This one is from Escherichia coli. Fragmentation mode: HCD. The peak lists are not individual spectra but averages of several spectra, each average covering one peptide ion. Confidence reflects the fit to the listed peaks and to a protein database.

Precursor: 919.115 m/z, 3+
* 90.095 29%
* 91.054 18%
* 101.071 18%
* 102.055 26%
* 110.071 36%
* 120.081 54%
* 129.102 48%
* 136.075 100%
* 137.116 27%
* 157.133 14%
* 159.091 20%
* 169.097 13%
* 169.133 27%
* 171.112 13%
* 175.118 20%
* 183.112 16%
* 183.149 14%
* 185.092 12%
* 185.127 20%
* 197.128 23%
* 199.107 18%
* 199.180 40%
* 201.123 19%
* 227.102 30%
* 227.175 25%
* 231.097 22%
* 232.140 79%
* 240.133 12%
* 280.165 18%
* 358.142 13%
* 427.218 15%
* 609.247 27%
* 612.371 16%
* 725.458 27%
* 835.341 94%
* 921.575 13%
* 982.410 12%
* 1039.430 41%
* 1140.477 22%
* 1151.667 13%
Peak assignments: {"175.118": "y1", "232.140": "y2", "609.247": "y5", "835.341": "y7", "982.410": "y8", "1039.430": "y9", "1140.477": "y10", "227.175": "b2", "612.371": "b6", "725.458": "b7", "921.575": "b9", "1151.667": "b11", "231.097": "y4-17(2+)", "199.180": "a2", "157.133": "internal LA-28", "169.133": "internal PV-28", "171.112": "internal GL", "183.112": "internal VT-18", "185.127": "internal LA", "197.128": "internal PV", "199.107": "internal PE-28", "201.123": "internal VT", "227.102": "internal PE", "358.142": "internal PEM", "427.218": "internal PVTE", "102.055": "imm. E", "120.081": "imm. F", "136.075": "imm. Y"}
Top hit: LLAEKGLPVTEVSDYTGFPEMMDGR
Probability correct: 0.99
Modified residues: none
Formula: C121H191N29O40S2
Protein's organism: Escherichia coli